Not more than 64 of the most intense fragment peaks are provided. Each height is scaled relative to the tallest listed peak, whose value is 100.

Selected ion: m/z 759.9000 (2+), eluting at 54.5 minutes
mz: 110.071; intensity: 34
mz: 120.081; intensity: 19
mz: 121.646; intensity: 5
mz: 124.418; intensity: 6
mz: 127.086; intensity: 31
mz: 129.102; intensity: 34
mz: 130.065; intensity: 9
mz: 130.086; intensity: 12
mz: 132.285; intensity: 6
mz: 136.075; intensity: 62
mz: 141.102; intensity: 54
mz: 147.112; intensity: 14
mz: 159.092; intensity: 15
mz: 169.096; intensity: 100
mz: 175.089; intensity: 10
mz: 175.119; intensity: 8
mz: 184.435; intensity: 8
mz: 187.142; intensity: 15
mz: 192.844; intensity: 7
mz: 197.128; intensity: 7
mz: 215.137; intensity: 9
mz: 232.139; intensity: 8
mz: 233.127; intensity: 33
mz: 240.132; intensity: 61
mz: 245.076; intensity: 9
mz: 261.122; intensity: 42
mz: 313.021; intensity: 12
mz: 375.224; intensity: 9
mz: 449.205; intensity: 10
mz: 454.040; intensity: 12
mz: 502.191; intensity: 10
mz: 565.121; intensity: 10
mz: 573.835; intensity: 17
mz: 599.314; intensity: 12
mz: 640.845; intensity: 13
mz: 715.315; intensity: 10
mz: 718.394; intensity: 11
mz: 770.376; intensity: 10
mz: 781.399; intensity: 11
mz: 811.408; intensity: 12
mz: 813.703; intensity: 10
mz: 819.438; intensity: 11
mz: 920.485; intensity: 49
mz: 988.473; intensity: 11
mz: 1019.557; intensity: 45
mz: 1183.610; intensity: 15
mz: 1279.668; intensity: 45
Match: PAAPYVTTLETLDK
Estimated confidence: 99%
PTMs: none
Calculated monoisotopic mass: 1517.7977 Da
Bond coverage: 8 of 13
Protein match: Ethanolamine-phosphate cytidylyltransferase (PCYT2, Q99447)
Protein's organism: Homo sapiens
Measured neutral mass: 1517.785 Da
What each peak is: 147.112 (y1), 375.224 (y3), 718.394 (y6), 819.438 (y7), 920.485 (y8), 1019.557 (y9), 1279.668 (y11), 169.096 (b2), 240.132 (b3), 599.314 (b6), 129.102 (y1-H2O), 130.086 (y1-NH3), 141.102 (a2), 187.142 (TL-CO internal), 197.128 (TL-H2O internal), 215.137 (TL internal), 233.127 (PY-CO internal), 261.122 (PY internal), 136.075 (imm. Y)

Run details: Taxonomy: Homo sapiens. Fragmentation by HCD.